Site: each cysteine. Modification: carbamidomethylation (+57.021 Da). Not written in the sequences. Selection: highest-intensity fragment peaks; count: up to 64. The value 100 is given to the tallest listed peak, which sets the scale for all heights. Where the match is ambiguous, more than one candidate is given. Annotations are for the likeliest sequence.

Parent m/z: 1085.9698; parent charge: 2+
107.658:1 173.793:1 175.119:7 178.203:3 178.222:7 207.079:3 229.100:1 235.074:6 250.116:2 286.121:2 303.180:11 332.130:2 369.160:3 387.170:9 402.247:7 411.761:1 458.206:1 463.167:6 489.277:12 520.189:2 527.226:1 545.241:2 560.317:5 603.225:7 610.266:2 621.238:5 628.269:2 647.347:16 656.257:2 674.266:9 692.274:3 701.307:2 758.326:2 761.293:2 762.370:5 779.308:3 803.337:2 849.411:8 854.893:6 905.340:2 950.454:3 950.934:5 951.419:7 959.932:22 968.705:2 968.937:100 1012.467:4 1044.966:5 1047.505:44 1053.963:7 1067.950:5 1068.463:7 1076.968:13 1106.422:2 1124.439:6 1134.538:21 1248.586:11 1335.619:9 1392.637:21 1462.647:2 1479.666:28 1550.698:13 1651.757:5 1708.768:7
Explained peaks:
175.119 y1
303.180 y2
402.247 y3
489.277 y4
560.317 y5
647.347 y6
762.370 y7
849.411 y8
950.454 y9
1047.505 y10
1134.538 y11
1248.586 y12
1335.619 y13
1392.637 y14
1479.666 y15
1550.698 y16
1651.757 y17
1708.768 y18
854.893 y18 2+
968.937 y20 2+
1012.467 y21 2+
235.074 b2
332.130 b3
463.167 b4
520.189 b5
621.238 b6
692.274 b7
779.308 b8
1124.439 b12
1462.647 y15-NH3
959.932 y20-H2O 2+
603.225 b6-H2O
628.269 b7-CH4SO
674.266 b7-H2O
761.293 b8-H2O
905.340 b10-H2O
1106.422 b12-H2O
207.079 a2
1053.963 precursor-CH4SO 2+
1076.968 precursor-H2O 2+
229.100 internal-PM
286.121 internal-PMG
387.170 internal-PMGT
458.206 internal-PMGTA
545.241 internal-PMGTAS
Rank 1: M(+15.99)SPMGTASGSNSPTSDSASVQR
How sure: firm, 99%
Mods: oxidation on M1
Calculated monoisotopic mass: 2169.9267 Da
Error: -0.7 ppm
Intensity explained: 88%
Bond coverage: 21 of 21
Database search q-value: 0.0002
Order not shown by the fragments: none

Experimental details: These are HCD spectra acquired on Orbitrap Fusion ETD. Sample: chemically synthesised peptides.